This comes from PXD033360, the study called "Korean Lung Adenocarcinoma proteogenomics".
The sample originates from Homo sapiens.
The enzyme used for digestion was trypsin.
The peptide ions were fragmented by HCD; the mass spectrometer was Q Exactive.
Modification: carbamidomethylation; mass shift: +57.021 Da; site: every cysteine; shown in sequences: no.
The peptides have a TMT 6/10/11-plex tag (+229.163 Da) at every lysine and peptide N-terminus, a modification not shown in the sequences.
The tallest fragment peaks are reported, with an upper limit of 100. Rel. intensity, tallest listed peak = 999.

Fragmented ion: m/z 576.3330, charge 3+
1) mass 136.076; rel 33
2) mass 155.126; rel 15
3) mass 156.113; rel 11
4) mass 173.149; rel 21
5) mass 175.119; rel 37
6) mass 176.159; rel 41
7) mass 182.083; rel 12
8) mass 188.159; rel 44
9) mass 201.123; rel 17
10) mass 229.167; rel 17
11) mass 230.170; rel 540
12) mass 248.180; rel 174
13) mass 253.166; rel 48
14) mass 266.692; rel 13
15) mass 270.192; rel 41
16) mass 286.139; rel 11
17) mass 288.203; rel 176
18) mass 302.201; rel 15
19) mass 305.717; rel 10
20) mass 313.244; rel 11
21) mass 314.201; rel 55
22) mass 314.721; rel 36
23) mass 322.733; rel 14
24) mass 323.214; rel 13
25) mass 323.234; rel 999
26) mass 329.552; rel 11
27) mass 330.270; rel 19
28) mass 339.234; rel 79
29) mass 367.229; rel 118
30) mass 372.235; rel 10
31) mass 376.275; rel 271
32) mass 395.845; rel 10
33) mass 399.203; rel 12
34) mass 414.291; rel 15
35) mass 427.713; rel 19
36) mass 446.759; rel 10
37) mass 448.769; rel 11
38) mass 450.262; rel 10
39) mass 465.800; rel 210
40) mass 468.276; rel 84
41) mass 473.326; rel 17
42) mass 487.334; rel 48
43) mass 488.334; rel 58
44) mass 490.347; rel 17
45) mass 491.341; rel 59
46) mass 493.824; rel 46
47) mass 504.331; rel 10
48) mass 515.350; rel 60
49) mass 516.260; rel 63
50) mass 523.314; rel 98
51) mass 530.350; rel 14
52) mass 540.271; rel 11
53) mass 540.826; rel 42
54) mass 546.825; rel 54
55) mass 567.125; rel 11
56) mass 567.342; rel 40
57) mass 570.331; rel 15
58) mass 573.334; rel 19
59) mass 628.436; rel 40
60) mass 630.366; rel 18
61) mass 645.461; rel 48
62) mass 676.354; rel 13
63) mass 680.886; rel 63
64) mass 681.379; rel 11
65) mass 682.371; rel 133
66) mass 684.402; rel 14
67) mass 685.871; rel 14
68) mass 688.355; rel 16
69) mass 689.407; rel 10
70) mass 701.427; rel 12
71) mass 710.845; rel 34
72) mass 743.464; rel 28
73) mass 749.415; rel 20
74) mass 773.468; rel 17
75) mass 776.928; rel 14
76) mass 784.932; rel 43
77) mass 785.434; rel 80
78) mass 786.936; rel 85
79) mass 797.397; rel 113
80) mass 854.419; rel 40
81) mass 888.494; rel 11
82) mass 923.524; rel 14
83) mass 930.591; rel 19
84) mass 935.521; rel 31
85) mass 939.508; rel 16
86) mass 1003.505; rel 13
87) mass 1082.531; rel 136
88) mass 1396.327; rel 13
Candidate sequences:
#1 HTVDDGLDIRK | secure, 99%
Mods: only the fixed ones
Monoisotopic mass: 1725.9779 Da
Error: -0.4 ppm
Explained intensity: 65%
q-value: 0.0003
Source protein: Cullin-associated NEDD8-dissociated protein 1 (CAND1, Q86VP6)
Species: Homo sapiens
Order not shown by the fragments: L7-D8
Peak labels: 376.275 y1; 266.692 y2(2+); 645.461 y3; 323.234 y3(2+); 930.591 y6; 465.800 y6(2+); 523.314 y7(2+); 630.366 y9(2+); 680.886 y10(2+); 367.229 b1; 468.276 b2; 567.342 b3; 682.371 b4; 797.397 b5; 399.203 b5(2+); 854.419 b6; 427.713 b6(2+); 1082.531 b8; 515.350 y2-NH3; 628.436 y3-NH3; 314.721 y3-NH3(2+); 743.464 y4-NH3; 372.235 y4-NH3(2+); 450.262 b2-H2O; 339.234 a1; 570.331 prec-H2O(3+); 201.123 internal TV; 270.192 internal IR; 286.139 internal DGL; 230.170 cleaved tag